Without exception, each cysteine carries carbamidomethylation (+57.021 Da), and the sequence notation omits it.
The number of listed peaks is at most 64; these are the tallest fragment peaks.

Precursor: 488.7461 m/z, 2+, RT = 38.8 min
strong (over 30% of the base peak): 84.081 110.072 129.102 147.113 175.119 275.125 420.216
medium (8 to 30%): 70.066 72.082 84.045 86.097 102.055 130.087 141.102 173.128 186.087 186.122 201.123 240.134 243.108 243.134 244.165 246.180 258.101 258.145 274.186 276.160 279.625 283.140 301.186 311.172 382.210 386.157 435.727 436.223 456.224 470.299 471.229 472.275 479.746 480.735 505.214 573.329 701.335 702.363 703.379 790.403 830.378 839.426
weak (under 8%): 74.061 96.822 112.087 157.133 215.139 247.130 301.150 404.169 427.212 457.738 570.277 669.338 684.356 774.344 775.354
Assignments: 147.113 = y1 +K | 472.275 = y4 +PVE | 573.329 = y5 +T | 702.363 = y6 +E | 839.426 = y7 +H | 420.216 = y7 2+ | 275.125 = b2 +HH | 404.169 = b3 +E | 505.214 = b4 +T | 701.335 = b6 +PV | 830.378 = b7 +E | 129.102 = y1-H2O | 130.087 = y1-NH3 | 258.145 = y2-H2O | 684.356 = y6-H2O | 386.157 = b3-H2O | 247.130 = a2 | 479.746 = precursor-H2O 2+ | 70.066 = imm. P | 72.082 = imm. V | 74.061 = imm. T | 84.045 = imm. E-H2O | 84.081 = imm. K-NH3 | 102.055 = imm. E | 110.072 = imm. H
Peptide matches:
#1 HHETPVEK, 0.99
Mods: none | Molecular formula: C42H65N13O14 | Error: +0.3 ppm | Bonds covered: 6 of 7 | Stretches of unproven order: P5-V6

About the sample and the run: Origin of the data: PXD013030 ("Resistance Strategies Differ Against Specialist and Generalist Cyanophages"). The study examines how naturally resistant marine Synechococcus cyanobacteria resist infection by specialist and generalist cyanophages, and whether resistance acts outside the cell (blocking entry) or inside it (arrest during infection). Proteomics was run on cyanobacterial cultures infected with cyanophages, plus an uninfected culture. Sample conditions: organism: Synechococcus; treatment: uninfected. Cleavage enzyme: trypsin. The fragmentation method was HCD, and the measurements were made on Q Exactive.